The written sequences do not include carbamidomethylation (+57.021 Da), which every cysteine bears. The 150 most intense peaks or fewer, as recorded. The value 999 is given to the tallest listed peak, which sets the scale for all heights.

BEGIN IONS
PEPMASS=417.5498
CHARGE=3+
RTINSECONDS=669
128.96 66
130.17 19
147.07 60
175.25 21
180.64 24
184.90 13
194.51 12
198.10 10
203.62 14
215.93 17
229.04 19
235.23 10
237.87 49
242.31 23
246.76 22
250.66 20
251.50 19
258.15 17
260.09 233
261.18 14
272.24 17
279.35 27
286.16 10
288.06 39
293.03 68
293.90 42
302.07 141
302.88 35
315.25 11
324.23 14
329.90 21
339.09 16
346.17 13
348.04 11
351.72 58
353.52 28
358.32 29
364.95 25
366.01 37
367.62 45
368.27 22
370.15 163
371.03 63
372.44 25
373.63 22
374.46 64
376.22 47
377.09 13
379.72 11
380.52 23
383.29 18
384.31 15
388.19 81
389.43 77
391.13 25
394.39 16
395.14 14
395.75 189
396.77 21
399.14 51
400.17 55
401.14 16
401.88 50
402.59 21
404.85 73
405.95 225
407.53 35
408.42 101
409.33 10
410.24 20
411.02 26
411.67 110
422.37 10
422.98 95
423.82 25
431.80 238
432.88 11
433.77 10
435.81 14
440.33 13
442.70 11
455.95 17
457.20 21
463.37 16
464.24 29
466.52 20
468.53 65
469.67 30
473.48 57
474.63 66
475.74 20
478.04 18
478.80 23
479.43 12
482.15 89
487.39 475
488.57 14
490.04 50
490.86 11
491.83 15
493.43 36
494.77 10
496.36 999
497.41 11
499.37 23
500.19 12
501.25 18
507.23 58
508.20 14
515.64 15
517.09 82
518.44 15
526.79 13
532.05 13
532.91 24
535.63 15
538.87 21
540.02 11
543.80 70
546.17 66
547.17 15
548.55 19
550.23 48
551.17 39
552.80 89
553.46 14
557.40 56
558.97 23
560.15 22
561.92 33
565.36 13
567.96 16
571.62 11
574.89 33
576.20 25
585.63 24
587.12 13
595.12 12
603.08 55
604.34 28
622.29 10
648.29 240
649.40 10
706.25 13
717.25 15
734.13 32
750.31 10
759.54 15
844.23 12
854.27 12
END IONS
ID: HIHSQMQEIK
Confidence in the match: 0.99
Other candidates: -
Mods: none
Chemical formula: C53H87N17O16S
Calculated mass: 1249.6237 Da
Bonds covered: 6 of 9
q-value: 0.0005
Protein match: GTPase HflX (hflX, A0A2T5IKH8)
Residues: 165-174
Observed mass: 1249.628 Da
Order taken from the database: H1-H3, S4-Q5
Interpreted peaks: 496.36: b8++, 487.39: b8-H2O++, 648.29: y5, 431.80: b7++, 260.09: y2, 370.15: b3-H2O, 302.07: b5++, 411.67: prec-H2O+++, 552.80: b9++, 517.09: y4, 388.19: b3, 147.07: y1, 649.40: y5 M+1

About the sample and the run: Sample species: Trichococcus patagoniensis. The proteins underwent trypsin digestion. Instrument used: LTQ Orbitrap. Fragmentation used: CID. MS2 resolution: low (0.5 m/z tolerance).